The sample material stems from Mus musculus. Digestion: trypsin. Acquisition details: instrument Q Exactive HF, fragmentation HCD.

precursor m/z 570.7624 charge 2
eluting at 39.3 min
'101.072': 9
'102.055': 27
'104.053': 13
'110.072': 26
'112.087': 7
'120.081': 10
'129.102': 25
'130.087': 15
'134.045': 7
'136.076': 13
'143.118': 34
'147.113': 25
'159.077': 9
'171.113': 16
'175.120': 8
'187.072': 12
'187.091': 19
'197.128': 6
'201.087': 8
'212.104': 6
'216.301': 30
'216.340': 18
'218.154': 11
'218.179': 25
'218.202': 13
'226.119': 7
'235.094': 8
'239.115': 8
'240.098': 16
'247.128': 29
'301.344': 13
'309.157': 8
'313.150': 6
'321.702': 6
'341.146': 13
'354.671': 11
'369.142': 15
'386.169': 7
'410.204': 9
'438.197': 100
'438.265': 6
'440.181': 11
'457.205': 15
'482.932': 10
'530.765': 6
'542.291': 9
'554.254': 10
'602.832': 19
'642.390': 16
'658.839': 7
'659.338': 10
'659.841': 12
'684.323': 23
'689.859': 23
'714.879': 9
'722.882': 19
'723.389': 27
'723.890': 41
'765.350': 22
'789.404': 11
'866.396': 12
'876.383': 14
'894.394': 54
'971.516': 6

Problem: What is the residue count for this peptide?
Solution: Residues: 11.

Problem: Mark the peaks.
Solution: a1 (101.072); E immonium (102.055); y1 (134.045); PGG internal (212.104); b2-H2O (239.115); b2-NH3 (240.098); y2 (247.128); PPGG internal (309.157); PGGE internal (341.146); b3-NH3 (369.142); b3 (386.169); PPGGE internal (438.197); b4-NH3 (440.181); b4 (457.205); b5 (554.254); y7 (684.323); b8 (765.350); y9-H2O (866.396); b9-H2O (876.383); b9 (894.394)

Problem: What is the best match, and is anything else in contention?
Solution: QQEAPPGGEID
Estimated probability: 99%

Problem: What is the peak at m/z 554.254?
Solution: The ion at m/z 554.254 is b5, corresponding to the first 5 residues (QQEAP), charge 1+.

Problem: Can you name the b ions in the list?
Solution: b3, b4, b5, b8 and b9.